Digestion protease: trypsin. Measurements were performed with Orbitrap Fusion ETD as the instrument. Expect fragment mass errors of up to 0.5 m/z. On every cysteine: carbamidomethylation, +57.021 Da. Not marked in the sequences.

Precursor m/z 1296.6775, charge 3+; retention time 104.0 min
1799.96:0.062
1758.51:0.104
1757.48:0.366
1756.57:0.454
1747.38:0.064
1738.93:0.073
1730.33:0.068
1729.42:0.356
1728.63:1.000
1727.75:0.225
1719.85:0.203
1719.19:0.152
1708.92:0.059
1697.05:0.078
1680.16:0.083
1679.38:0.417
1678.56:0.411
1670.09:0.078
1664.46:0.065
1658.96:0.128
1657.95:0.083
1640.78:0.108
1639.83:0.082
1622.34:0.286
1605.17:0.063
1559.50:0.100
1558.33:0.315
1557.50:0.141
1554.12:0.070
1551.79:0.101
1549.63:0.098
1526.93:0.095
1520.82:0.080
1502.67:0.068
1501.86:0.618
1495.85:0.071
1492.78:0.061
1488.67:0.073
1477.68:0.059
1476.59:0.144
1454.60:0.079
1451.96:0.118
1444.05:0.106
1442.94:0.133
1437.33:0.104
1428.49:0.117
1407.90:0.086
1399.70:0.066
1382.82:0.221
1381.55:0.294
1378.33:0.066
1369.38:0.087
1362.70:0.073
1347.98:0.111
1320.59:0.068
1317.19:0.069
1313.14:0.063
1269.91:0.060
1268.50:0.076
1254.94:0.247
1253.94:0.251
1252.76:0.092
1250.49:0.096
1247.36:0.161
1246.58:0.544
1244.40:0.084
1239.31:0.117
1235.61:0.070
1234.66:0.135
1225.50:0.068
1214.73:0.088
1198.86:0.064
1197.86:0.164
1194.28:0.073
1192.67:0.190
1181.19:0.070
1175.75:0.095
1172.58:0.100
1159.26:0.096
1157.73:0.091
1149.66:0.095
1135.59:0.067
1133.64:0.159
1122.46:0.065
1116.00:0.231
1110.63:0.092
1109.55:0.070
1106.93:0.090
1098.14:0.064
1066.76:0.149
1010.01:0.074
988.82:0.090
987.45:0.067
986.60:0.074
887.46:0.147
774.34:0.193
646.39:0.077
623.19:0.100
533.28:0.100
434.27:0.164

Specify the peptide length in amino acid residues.
The peptide has 34 residues.

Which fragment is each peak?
{"1756.57": "b31++", "1678.56": "b29++", "1381.55": "y12", "1253.94": "b22++", "1116.00": "b20++ or y19-H2O++", "1727.75": "b30++", "774.34": "y7", "434.27": "y4", "1197.86": "b21++", "1133.64": "y10", "1066.76": "b19++", "887.46": "y8", "1234.66": "y11", "1451.96": "b25++", "1640.78": "y14-NH3", "533.28": "y5", "1369.38": "b24-H2O++", "1407.90": "y25-H2O++", "1657.95": "y14", "1639.83": "b15 or y14-H2O", "646.39": "y6", "986.60": "y9", "1010.01": "b18++", "1738.93": "y15-H2O", "1235.61": "y11 isotope", "1378.33": "b24++", "1747.38": "b31-H2O++", "1799.96": "b32++"}

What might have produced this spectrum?
HTISPEDYITGALQIYTDIVYIFTFVLQLVGSRD (high)

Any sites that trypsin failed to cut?
Missed sites: 1, after R33.